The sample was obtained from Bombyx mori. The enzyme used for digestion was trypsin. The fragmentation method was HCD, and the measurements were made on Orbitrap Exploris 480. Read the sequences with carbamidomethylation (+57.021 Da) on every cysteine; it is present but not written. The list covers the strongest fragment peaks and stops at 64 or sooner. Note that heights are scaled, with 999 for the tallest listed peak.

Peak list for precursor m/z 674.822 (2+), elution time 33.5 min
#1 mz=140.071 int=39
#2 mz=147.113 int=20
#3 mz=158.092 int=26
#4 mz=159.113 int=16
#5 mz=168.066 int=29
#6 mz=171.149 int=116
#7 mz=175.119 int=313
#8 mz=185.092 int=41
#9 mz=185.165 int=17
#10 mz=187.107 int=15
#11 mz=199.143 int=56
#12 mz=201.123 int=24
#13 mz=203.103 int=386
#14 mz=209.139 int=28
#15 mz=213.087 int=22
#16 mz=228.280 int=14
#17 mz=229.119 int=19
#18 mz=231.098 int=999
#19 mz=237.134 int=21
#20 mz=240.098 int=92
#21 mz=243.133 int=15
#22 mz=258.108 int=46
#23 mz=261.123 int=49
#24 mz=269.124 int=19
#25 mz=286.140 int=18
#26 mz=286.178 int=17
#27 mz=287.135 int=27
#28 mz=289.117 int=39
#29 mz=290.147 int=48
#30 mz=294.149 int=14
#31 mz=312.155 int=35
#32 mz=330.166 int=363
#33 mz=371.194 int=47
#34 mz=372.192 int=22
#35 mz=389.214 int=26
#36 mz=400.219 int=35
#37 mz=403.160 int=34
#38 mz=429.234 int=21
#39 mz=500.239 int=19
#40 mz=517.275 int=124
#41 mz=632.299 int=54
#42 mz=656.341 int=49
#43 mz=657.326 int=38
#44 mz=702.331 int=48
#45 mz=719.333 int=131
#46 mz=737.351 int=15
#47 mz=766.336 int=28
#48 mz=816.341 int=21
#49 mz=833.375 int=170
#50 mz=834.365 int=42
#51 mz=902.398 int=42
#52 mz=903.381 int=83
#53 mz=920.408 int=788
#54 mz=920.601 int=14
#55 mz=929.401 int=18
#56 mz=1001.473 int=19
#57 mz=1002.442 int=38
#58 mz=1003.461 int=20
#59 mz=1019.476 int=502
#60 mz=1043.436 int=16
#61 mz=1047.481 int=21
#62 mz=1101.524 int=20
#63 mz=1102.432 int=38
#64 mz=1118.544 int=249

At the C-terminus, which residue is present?
Arginine, i.e. R.

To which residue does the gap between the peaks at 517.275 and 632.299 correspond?
gap=115.024; residue=aspartate (D); residue mass=115.027

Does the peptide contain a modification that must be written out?
No modifications to list.

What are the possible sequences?
TEVVSNSDQVDR (prob. 0.99)

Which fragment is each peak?
y1-17 158.092, internal-VS-28 159.113, internal-VV-28 171.149, y1 175.119, internal-VS 187.107, internal-VV 199.143, internal-EV-28 201.123, a2 203.103, b2-18 213.087, internal-EV 229.119, b2 231.098, internal-VVS 286.178, y2 290.147, b3-18 312.155, b3 330.166, y3-17 372.192, y3 389.214, internal-VVSN 400.219, b4 429.234, y4 517.275, y5 632.299, y6 719.333, y7-17 816.341, y7 833.375, y8-18 902.398, y8-17 903.381, y8 920.408, y9-18 1001.473, y9-17 1002.442, y9 1019.476, y10-17 1101.524, y10 1118.544